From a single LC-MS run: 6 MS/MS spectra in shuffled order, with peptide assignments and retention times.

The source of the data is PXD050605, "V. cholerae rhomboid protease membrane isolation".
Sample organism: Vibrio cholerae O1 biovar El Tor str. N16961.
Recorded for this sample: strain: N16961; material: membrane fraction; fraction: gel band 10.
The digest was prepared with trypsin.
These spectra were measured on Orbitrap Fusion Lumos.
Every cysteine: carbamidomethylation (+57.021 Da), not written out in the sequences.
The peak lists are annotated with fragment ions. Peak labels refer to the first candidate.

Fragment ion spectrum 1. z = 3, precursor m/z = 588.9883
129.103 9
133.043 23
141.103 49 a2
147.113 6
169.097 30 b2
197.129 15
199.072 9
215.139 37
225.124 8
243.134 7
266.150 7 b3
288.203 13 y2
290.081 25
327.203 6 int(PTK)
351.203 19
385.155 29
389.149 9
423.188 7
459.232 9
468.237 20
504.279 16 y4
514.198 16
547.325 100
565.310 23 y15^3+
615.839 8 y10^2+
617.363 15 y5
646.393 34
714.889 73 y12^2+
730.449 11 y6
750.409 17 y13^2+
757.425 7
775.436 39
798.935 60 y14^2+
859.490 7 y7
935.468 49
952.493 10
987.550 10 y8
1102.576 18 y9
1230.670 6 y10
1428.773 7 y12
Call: APPAPTKDQELLSEIR (confidence 99%)
Likely co-fragmented peptide: ELCEVPVGFK, 2+, precursor 589.30. Ions: y1 147.113, b2 243.134, y3 351.203, y5 547.325, y6 646.393, y7 775.436, y8 935.468
RT: 20.0 min

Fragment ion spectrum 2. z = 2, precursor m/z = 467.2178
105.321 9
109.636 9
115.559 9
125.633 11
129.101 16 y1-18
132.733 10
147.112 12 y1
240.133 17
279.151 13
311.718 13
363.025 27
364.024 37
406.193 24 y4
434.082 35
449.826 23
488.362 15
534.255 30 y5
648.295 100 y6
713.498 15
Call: DGINQSGDK (confidence 99%)
RT: 10.6 min

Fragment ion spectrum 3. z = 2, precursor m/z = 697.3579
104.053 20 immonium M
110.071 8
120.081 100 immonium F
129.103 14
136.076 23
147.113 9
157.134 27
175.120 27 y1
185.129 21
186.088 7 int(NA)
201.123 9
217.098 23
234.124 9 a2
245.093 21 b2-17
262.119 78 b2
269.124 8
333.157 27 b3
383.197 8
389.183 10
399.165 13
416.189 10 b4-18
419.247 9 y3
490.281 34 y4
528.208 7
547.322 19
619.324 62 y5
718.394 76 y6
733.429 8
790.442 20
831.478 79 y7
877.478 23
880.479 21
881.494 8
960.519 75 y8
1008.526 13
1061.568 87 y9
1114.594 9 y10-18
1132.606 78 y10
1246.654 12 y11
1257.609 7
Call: FNATELVEAMLR (confidence 99%)
RT: 24.7 min

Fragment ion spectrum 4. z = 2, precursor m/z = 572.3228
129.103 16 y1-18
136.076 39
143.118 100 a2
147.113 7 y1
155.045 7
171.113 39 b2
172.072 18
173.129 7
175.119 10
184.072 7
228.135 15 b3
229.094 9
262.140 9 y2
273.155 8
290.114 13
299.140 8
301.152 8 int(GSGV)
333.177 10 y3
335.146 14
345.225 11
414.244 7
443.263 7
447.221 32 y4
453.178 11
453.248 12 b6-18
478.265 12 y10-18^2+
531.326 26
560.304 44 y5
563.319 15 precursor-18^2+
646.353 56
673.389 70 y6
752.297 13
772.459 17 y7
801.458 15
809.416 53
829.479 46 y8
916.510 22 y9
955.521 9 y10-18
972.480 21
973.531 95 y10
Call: GLGSGVIINADK (confidence 99%)
Likely co-fragmented peptide: GNYYDSVGLR, 2+, precursor 572.28. Ions: b2 172.072, y1 175.119, y3 345.225, y5 531.326, y6 646.353, y7 809.416, y8 972.480
RT: 18.2 min

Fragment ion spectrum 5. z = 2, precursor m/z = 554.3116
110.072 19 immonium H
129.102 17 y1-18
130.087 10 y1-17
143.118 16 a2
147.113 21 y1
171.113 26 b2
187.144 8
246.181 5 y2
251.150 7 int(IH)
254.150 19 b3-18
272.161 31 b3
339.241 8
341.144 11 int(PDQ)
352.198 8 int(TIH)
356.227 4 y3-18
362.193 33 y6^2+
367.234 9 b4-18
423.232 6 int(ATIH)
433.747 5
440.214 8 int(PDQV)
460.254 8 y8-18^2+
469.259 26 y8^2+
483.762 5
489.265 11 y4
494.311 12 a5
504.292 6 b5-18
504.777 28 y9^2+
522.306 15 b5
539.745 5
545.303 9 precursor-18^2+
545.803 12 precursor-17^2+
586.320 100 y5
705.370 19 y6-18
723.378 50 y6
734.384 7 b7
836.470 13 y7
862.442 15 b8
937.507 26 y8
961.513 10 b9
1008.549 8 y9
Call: VATIHPDQVK (confidence 99%)
RT: 12.9 min

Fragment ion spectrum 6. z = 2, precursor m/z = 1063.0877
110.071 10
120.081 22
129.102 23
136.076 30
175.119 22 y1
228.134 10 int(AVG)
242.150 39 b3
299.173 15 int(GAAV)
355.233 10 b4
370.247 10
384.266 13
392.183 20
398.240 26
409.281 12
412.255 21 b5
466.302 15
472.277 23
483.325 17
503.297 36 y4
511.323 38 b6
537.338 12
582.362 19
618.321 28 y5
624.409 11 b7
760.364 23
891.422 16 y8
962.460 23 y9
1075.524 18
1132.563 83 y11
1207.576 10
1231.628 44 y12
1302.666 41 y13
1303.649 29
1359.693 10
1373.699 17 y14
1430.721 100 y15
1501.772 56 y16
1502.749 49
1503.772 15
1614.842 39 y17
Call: GALLGVLAGAAVGLATGDDAKER (confidence 99%)
RT: 24.1 min